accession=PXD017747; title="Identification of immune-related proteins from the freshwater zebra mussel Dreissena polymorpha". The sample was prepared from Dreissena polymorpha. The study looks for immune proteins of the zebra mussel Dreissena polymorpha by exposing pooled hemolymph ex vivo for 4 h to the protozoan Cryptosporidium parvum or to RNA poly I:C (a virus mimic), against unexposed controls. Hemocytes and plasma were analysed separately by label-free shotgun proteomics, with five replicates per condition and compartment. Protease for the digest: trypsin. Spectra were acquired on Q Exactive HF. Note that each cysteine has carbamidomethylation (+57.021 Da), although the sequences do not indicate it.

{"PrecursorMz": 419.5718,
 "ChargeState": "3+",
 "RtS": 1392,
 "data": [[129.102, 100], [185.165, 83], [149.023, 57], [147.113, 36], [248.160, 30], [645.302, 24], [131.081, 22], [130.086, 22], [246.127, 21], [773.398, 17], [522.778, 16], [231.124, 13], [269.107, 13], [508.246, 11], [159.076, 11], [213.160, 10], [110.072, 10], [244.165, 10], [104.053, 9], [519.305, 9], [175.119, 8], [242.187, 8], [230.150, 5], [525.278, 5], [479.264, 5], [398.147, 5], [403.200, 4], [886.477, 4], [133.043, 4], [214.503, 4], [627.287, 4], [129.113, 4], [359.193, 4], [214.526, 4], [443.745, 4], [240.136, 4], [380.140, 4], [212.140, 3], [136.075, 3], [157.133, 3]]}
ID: LVSAIKHMETK 0.99
Modifications: none; Calculated monoisotopic mass: 1255.6958 Da; Source protein: Arginine kinase (DPMN_045310, A0A9D4I1A3); Protein's organism: Dreissena polymorpha; Precursor neutral mass: 1255.694 Da; Stretches of unproven order: L1-V2, M8-E9
Matched peaks: 147.113 is y1 | 248.160 is y2 | 508.246 is y4 | 645.302 is y5 | 773.398 is y6 | 886.477 is y7 | 443.745 is y7++ | 479.264 is y8++ | 522.778 is y9++ | 213.160 is b2 | 129.102 is y1-H2O | 130.086 is y1-NH3 | 230.150 is y2-H2O | 359.193 is y3-H2O | 627.287 is y5-H2O | 185.165 is a2 | 131.081 is internal SA-CO | 159.076 is internal SA | 242.187 is internal IK | 269.107 is internal HM | 380.140 is internal HME-H2O | 398.147 is internal HME | 104.053 is imm. M | 110.072 is imm. H